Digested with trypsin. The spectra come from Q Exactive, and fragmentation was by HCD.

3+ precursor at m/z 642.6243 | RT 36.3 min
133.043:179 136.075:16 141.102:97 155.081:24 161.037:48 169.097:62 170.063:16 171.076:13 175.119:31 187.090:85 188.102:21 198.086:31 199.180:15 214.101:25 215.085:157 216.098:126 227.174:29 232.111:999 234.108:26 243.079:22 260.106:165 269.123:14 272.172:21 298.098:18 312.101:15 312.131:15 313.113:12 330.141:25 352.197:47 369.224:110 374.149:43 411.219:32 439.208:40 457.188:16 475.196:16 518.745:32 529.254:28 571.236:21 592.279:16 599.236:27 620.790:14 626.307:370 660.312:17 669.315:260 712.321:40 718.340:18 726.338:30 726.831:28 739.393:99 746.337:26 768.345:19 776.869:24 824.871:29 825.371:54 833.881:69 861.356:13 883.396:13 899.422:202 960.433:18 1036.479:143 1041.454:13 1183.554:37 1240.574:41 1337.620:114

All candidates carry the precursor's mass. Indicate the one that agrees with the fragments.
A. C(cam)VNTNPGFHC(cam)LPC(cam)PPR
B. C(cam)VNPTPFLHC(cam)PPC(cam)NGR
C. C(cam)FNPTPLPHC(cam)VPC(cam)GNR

Option A. Matched b and y ions by option: 20 for A, 6 for B and 1 for C.

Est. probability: 99%
Identified fragments: a1 at 133.043, internal-PG at 155.081, y1 at 175.119, internal-NT-CO at 188.102, internal-NT-H2O at 198.086, internal-NT at 216.098, a2 at 232.111, b2 at 260.106, internal-NPG at 269.123, y2 at 272.172, internal-HC(cam) at 298.098, internal-NTN-H2O at 312.131, internal-NTN at 330.141, y3-NH3 at 352.197, y3 at 369.224, b3 at 374.149, internal-PGFH at 439.208, b4-H2O at 457.188, b4 at 475.196, y8^2 at 518.745, y4 at 529.254, y9^2 at 592.279, internal-PGFHC(cam) at 599.236, y10^2 at 620.790, y5 at 626.307, y11^2 at 669.315, internal-PGFHC(cam)L at 712.321, y12^2 at 726.338, y6 at 739.393, y13-NH3^2 at 768.345, y14-H2O^2 at 824.871, y14-NH3^2 at 825.371, y14^2 at 833.881, y7 at 899.422, y8 at 1036.479, y9 at 1183.554, y10 at 1240.574, y11 at 1337.620